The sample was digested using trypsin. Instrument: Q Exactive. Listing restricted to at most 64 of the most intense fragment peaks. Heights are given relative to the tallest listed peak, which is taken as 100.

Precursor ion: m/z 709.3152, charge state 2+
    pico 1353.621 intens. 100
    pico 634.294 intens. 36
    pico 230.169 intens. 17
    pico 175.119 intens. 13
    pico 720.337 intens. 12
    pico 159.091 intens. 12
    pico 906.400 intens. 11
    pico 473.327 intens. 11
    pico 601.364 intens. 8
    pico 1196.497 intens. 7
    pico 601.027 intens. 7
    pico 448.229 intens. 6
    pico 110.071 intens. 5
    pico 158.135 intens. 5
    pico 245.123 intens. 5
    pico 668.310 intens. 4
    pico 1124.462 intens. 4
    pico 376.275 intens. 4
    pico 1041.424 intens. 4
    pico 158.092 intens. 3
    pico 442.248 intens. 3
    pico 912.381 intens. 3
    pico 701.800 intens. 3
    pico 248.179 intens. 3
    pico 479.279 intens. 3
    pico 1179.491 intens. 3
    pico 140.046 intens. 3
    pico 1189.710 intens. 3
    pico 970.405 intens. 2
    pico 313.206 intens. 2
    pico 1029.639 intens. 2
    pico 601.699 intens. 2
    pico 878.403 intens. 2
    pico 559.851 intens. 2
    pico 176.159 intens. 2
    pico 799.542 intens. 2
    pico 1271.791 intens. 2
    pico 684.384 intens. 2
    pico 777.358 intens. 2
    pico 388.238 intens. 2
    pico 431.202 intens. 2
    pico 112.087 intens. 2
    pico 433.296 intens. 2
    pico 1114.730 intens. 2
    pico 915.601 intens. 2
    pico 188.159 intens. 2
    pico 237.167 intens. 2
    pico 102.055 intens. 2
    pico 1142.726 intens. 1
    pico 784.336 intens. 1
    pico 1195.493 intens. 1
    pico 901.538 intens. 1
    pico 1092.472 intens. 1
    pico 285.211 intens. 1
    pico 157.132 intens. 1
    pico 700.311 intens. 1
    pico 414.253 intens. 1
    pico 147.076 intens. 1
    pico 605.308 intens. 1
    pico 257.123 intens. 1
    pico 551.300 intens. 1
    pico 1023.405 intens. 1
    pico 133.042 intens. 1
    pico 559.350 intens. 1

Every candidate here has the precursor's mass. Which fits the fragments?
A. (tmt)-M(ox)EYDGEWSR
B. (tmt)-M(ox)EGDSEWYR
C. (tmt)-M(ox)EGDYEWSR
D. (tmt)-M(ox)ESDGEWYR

Chosen: A ((tmt)-M(ox)EYDGEWSR).

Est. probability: 0.99
Matched peaks: y1 (175.119); y3 (448.229); y5 (634.294); y7 (912.381); y8 (1041.424); b4 (784.336); b6 (970.405); y1-NH3 (158.092); y2-NH3 (245.123); y3-NH3 (431.202); y8-H2O (1023.405); b2-CH4SO (442.248); b3-CH4SO (605.308); b4-CH4SO (720.337); b5-CH4SO (777.358); b6-CH4SO (906.400); p-H2O^2+ (700.311); E immonium (102.055); R-NH3 immonium (112.087); W immonium (159.091); intact tag (230.169)